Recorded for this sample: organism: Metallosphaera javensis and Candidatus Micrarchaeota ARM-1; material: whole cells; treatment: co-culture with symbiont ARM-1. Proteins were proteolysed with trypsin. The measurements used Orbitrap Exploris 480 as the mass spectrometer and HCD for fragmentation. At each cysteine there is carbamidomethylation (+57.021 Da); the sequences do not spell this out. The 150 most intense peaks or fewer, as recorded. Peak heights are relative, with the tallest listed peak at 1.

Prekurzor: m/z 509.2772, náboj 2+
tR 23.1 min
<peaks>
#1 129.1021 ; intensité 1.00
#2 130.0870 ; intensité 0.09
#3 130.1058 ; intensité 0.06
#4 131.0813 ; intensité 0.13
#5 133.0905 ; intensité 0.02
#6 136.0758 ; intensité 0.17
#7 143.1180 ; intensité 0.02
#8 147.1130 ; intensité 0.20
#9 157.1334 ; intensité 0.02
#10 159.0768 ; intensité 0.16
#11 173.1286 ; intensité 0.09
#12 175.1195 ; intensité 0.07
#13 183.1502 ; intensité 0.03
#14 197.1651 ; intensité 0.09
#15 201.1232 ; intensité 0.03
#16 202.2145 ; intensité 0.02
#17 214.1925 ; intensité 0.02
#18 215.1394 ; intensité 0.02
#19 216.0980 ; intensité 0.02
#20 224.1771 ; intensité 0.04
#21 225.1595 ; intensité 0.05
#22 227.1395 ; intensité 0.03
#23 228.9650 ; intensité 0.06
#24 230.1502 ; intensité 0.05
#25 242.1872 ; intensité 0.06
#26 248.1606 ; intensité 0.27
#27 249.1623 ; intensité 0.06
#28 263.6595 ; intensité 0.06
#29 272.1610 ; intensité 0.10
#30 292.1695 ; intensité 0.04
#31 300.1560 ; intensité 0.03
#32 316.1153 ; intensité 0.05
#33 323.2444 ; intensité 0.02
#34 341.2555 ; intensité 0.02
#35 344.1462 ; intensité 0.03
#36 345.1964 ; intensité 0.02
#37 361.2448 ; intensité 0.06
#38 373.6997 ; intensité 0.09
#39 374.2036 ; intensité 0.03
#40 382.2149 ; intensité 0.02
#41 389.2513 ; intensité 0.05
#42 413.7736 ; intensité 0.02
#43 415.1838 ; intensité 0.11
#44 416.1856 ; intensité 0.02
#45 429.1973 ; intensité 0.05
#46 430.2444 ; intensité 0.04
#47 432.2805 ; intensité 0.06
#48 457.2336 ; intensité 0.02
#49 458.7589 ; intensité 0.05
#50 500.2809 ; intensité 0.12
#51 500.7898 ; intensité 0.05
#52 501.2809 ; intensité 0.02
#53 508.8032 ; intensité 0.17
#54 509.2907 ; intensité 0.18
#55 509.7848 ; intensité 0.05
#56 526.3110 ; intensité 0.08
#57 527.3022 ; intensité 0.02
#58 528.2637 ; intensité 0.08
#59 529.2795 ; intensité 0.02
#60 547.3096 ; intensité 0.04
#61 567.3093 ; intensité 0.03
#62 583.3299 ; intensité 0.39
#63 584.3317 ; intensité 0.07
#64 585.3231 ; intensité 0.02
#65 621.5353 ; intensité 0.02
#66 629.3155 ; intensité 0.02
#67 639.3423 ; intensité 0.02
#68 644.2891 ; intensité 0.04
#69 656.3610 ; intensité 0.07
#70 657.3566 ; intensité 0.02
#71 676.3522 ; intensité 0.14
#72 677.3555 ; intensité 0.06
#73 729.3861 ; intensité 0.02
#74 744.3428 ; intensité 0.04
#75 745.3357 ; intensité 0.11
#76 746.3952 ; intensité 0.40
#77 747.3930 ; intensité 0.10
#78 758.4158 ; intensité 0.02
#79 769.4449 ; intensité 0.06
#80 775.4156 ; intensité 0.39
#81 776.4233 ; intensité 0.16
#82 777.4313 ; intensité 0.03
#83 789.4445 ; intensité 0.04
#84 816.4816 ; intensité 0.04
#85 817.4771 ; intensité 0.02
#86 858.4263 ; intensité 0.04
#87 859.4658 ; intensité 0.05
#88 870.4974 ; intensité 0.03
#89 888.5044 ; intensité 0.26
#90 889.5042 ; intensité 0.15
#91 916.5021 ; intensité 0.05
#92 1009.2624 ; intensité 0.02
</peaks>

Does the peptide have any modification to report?
No reportable modification.

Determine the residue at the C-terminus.
Arginine (R)

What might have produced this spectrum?
TGLYGHTIR (0.99)

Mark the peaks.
[(746.40, "y_6+"), (583.33, "y_5+"), (136.08, "imm Y"), (159.08, "b_2+"), (131.08, "a_2+"), (272.16, "b_3+"), (747.39, "y_6+ isotope"), (373.70, "y_6++"), (526.31, "y_4+"), (584.33, "y_5+ isotope"), (175.12, "y_1+"), (263.66, "y_4++"), (458.76, "y_8++"), (389.25, "y_3+"), (916.50, "y_8+"), (292.17, "y_5++"), (430.24, "y_7++"), (374.20, "y_6++ isotope")]

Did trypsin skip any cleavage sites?
Missed sites: 0.

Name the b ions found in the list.
b2 and b3.

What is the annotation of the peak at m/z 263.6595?
Ion: y_4++. m/z: 263.6595. Corresponds to the last 4 residues (HTIR), charge 2+.

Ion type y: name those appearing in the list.
y1, y3, y4, y5, y6, y7 and y8.